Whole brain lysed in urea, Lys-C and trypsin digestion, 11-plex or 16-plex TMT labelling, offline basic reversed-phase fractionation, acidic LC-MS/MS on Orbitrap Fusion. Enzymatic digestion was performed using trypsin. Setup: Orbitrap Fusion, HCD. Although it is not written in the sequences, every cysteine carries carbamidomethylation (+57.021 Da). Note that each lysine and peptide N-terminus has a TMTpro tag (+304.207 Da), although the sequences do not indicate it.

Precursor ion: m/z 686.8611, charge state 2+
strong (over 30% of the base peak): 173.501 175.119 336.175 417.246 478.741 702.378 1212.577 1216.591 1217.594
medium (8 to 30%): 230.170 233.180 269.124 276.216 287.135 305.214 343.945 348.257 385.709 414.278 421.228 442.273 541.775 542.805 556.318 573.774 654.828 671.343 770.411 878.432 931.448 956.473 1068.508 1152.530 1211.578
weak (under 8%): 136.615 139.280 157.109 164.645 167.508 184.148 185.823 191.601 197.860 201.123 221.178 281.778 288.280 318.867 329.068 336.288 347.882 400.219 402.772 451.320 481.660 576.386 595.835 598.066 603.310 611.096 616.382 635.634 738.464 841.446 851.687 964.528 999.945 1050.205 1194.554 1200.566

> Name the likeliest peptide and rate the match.
* HNDVADLER | 99%

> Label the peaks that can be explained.
y3 417.25; y1 175.12; y6 702.38; b6^2 478.74; b6 956.47; b3 671.34; b4^2 385.71; b1 442.27; a1 414.28; b5^2 421.23; b4 770.41; y8 931.45; tag ion 305.21; y2-NH3 287.14; b2 556.32; b5 841.45; y5 603.31; y3-NH3 400.22; y1-H2O 157.11

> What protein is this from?
Serine palmitoyltransferase 1 (Sptlc1, D4A2H2), residues 211 to 219 (shared; other genes: 1).